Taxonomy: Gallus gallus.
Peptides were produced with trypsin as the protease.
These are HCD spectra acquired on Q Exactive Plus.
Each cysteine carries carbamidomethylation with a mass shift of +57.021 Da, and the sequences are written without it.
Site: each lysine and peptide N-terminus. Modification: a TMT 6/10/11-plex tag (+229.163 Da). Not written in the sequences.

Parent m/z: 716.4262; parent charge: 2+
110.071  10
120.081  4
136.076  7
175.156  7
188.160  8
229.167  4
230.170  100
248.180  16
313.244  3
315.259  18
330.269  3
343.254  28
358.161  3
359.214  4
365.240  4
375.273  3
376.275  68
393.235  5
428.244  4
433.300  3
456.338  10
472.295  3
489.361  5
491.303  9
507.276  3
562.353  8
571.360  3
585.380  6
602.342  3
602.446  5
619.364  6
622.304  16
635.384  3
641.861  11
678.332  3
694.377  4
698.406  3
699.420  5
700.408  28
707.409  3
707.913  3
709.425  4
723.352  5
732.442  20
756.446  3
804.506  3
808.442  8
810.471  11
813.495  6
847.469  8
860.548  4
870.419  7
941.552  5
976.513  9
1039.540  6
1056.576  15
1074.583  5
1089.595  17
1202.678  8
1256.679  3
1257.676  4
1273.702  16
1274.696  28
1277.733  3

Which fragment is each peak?
230.17 (tag ion) | 376.28 (y1) | 700.41 (b4) | 343.25 (b1) | 732.44 (y4) | 315.26 (a1) | 1089.60 (y7) | 1056.58 (b7) | 456.34 (b2) | 976.51 (y6) | 491.30 (y2) | 847.47 (y5) | 585.38 (b3) | 619.36 (y3) | 813.50 (b5) | 1039.54 (b7-17) | 941.55 (b6) | 707.91 (parent-17^2) | 358.16 (IED internal)

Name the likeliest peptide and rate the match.
IIEDLQDK [confident]

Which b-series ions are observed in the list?
b1, b2, b3, b4, b5, b6 and b7.

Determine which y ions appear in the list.
y1, y2, y3, y4, y5, y6 and y7.